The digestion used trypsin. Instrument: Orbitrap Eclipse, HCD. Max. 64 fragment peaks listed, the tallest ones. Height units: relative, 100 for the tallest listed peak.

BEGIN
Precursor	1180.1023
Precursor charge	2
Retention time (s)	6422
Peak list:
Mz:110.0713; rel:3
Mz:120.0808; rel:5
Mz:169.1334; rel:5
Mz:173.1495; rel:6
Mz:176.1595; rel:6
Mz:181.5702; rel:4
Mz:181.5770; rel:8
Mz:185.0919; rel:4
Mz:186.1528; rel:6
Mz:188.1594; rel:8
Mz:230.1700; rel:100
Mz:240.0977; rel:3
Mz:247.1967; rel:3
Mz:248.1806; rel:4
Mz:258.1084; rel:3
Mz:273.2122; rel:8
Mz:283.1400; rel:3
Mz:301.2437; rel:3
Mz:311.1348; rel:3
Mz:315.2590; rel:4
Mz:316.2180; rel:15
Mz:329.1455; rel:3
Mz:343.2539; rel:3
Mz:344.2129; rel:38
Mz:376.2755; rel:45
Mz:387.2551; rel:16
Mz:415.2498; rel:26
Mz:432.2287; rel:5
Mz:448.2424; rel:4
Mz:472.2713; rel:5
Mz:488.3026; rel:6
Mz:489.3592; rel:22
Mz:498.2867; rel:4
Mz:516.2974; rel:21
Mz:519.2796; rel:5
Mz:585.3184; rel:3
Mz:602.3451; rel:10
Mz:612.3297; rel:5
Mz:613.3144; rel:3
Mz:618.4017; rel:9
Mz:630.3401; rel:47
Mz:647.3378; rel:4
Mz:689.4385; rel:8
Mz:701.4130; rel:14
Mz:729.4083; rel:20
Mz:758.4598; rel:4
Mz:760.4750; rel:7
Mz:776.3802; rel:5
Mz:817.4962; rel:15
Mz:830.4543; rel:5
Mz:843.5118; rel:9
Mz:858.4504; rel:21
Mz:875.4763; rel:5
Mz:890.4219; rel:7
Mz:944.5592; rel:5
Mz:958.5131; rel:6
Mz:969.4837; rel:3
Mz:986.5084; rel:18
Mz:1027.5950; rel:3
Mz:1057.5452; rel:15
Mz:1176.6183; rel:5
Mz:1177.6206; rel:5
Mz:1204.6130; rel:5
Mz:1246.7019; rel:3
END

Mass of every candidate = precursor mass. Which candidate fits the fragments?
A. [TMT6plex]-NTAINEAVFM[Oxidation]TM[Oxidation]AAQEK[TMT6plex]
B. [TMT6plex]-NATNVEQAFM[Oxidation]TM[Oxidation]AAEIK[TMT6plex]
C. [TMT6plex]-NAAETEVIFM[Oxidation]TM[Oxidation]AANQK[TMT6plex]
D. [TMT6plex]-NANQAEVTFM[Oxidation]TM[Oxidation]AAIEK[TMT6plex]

Candidate B, [TMT6plex]-NATNVEQAFM[Oxidation]TM[Oxidation]AAEIK[TMT6plex]. Matched b and y ions per candidate: 3 for A, 14 for B, 3 for C and 8 for D.

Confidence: 0.99
Marked peaks: 376.28 is y1, 489.36 is y2, 618.40 is y3, 689.44 is y4, 760.48 is y5, 344.21 is b1, 415.25 is b2, 516.30 is b3, 630.34 is b4, 729.41 is b5, 858.45 is b6, 986.51 is b7, 1057.55 is b8, 1204.61 is b9, 843.51 is y6-CH4SO, 944.56 is y7-CH4SO, 498.29 is b3-H2O, 612.33 is b4-H2O, 613.31 is b4-NH3, 969.48 is b7-NH3, 316.22 is a1, 387.26 is a2, 488.30 is a3, 602.35 is a4, 701.41 is a5, 830.45 is a6, 958.51 is a7, 1176.62 is a9, 240.10 is int EQ-H2O, 258.11 is int EQ, 311.13 is int EQA-H2O, 329.15 is int EQA, 120.08 is imm(F), 230.17 is cleaved tag, 1177.62 is a9 13C